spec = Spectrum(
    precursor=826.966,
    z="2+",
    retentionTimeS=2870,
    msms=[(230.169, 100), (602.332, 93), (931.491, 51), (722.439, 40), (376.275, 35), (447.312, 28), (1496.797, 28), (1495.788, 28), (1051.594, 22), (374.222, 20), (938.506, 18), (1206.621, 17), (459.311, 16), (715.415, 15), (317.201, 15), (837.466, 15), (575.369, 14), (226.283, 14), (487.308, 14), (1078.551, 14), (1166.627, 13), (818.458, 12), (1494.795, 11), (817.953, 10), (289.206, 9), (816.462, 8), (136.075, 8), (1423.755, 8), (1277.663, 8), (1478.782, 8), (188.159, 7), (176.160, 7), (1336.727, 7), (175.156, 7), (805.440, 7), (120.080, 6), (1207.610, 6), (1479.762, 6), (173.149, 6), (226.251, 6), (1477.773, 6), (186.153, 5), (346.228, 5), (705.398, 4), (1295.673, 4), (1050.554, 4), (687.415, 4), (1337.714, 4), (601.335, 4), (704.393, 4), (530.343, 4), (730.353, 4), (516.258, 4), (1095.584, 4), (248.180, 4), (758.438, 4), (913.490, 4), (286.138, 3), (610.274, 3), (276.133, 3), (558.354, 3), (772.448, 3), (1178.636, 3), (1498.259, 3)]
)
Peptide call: (tmt)-SGIDITDFQAK(tmt) (0.99)
Share of listed intensity explained: 72% | Protein: Nuclear pore complex protein Nup153 (NUP153, P49790) | Organism: Homo sapiens | Precursor neutral mass: 1651.917 Da
Annotation: 120.080 is imm. F; 230.169 is tag ion; 276.133 is internal-FQ; 286.138 is internal-GID; 289.206 is a1; 317.201 is b1; 346.228 is a2; 374.222 is b2; 376.275 is y1; 447.312 is y2; 459.311 is a3; 487.308 is b3; 575.369 is y3; 602.332 is b4; 715.415 is b5; 722.439 is y4; 816.462 is b6; 817.953 is precursor-H2O²⁺; 818.458 is precursor-NH3²⁺; 837.466 is y5; 913.490 is b7-H2O; 931.491 is b7; 938.506 is y6; 1051.594 is y7; 1078.551 is b8; 1166.627 is y8; 1206.621 is b9; 1277.663 is b10; 1336.727 is y10

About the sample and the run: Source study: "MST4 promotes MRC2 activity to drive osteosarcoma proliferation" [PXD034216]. Organism of origin: Homo sapiens. Digestion was done with trypsin. The spectra come from Orbitrap Fusion, and fragmentation was by HCD.